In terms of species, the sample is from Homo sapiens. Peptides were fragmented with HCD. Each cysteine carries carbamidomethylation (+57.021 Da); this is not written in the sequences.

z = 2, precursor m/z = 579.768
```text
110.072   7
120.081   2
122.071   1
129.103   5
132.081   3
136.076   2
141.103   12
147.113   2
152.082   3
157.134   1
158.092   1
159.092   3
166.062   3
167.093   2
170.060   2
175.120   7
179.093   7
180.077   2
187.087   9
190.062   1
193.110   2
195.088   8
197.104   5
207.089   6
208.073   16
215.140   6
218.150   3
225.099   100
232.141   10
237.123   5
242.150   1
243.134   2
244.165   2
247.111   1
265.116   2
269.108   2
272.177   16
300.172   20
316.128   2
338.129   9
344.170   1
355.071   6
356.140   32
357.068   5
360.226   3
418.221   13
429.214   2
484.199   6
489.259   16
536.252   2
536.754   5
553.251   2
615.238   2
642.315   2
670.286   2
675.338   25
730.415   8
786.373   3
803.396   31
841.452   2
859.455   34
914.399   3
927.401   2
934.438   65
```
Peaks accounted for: immonium H 110.072 | y1-NH3 158.092 | immonium W 159.092 | y1 175.120 | a2 197.104 | b2-H2O 207.089 | b2 225.099 | y2 232.141 | internal HM 269.108 | b3-H2O 338.129 | b3 356.140 | y3 418.221 | b4 484.199 | y4 489.259 | y8++ 536.252 | b5 670.286 | y5 675.338 | y6-NH3 786.373 | y6 803.396 | b7 927.401 | y7 934.438
Proposed sequence: SHMQWAWGR, near certain
Modified residues: none
Molecular formula: C52H71N17O12S
Bond coverage: 8 of 8
Measured neutral mass: 1157.521 Da
Order not fixed by the main ion series: none